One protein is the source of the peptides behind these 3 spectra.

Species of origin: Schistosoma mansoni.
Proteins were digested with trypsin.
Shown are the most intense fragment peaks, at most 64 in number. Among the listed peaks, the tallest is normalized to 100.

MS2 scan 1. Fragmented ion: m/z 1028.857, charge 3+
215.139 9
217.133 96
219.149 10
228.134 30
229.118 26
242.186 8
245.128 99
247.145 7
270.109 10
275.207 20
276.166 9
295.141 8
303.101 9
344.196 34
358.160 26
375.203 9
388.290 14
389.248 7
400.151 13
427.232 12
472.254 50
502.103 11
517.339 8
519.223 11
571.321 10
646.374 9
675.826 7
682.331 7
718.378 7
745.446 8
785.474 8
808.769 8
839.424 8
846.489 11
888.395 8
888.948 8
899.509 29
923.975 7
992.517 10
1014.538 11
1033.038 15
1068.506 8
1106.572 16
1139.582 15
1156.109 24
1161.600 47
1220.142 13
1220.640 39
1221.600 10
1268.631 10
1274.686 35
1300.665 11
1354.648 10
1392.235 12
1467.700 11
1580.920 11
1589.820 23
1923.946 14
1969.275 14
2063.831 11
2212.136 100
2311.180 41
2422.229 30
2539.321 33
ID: (ac)-MEPFVQVFFAIDRDGTETITVEELKK
Match probability: 99%
Peak identities: y2 (275.207) | b2 (303.101) | internal PFV (344.196) | internal VEE (358.160) | internal FVQ (375.203) | y3 (388.290) | b3 (400.151) | internal PFVQ (472.254) | internal PFVQV (571.321) | y5 (646.374) | y6 (745.446) | y7 (846.489) | y18++ (1033.038) | y19++ (1106.572) | y20++ (1156.109) | y21++ (1220.142) | y19 (2212.136) | y21-NH3 (2422.229)

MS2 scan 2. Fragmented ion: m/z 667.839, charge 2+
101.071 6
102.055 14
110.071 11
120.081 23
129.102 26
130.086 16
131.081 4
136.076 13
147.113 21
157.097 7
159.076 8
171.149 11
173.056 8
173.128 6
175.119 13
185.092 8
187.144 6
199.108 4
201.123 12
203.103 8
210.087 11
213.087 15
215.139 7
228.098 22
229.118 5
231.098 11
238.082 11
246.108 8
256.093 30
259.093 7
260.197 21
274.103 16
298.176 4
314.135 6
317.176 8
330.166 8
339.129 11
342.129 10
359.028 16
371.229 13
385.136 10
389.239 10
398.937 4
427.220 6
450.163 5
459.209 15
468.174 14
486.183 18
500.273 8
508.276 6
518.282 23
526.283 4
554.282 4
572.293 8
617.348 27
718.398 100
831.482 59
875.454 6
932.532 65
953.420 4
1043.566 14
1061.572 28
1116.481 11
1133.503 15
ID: DGTETITVEELK
Match probability: 99%
Peak identities: imm(E) (102.055) | y1-H2O (129.102) | y1-NH3 (130.086) | internal GT-CO (131.081) | y1 (147.113) | internal GT (159.076) | b2 (173.056) | internal TV-CO (173.128) | internal TI-CO (187.144) | internal TV (201.123) | internal TE-CO (203.103) | internal TE-H2O (213.087) | internal TI (215.139) | internal VE (229.118) | internal TE (231.098) | a3 (246.108) | b3-H2O (256.093) | internal EE (259.093) | y2 (260.197) | b3 (274.103) | internal TVE (330.166) | y3-H2O (371.229) | b4-H2O (385.136) | y3 (389.239) | internal TVEE (459.209) | b5-H2O (486.183) | y4-H2O (500.273) | y4 (518.282) | y5 (617.348) | y6 (718.398) | y7 (831.482) | y8 (932.532) | y9-H2O (1043.566) | y9 (1061.572)

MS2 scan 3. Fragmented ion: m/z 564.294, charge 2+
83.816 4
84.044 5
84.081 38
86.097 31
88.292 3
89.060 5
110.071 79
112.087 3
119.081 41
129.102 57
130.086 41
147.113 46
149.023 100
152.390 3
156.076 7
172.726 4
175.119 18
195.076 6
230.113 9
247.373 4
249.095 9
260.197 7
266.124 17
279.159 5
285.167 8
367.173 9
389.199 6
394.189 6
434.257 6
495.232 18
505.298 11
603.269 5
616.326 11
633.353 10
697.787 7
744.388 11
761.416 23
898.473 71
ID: TQHQQASSLK
Match probability: 99%
Peak identities: imm(Q-NH3) (84.044) | imm(K-NH3) (84.081) | imm(L/I) (86.097) | imm(H) (110.071) | y1-H2O (129.102) | y1-NH3 (130.086) | y1 (147.113) | b2 (230.113) | y2 (260.197) | internal QH (266.124) | b3 (367.173) | y4 (434.257) | b4 (495.232) | y5 (505.298) | y6-NH3 (616.326) | y6 (633.353) | y7-NH3 (744.388) | y7 (761.416) | y8 (898.473)

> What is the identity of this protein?
Sm 20.8 (Sm 20.8, P91804).

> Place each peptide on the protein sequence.
MEPFVQVFFAIDRDGTETITVEELKK (1-26), DGTETITVEELK (14-25), TQHQQASSLK (74-83).

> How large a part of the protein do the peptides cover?
20% coverage, from 36 of 181 residues.